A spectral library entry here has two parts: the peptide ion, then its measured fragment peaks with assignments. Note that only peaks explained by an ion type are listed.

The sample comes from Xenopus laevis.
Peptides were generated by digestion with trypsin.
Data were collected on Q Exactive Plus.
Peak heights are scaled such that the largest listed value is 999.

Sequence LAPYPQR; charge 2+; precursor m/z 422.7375
70.066  639 immonium P
86.097  770 immonium L/I
136.076  136 immonium Y
157.133  353 a(2)+
175.118  121 y(1)+
185.128  146 b(2)+
226.118  43 internal-PQ
233.127  796 internal-PY-CO
261.122  235 internal-PY
330.676  210 y(5)++
383.202  48 y(3)-NH3+
400.229  999 y(3)+
563.294  217 y(4)+
660.345  378 y(5)+
Reliability: 0.95

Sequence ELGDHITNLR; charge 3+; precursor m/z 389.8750
84.045  367 immonium E-H2O
86.097  999 immonium L/I
102.055  99 a(1)+
110.071  546 immonium H
175.119  220 y(1)+
215.139  228 a(2)+
223.155  120 internal-HI-CO
225.123  163 b(2)-H2O+
251.150  85 internal-HI
253.093  85 internal-DH
288.202  121 y(2)+
310.114  552 internal-GDH
377.223  439 y(6)++
385.218  40 y(3)-NH3+
402.245  164 y(3)+
423.197  76 internal-LGDH
434.734  78 y(7)++
454.241  184 y(8)-H2O++
463.245  553 y(8)++
503.293  933 y(4)+
534.228  49 b(5)-H2O+
599.345  40 y(5)-NH3+
616.377  567 y(5)+
753.432  40 y(6)+
Reliability: 0.99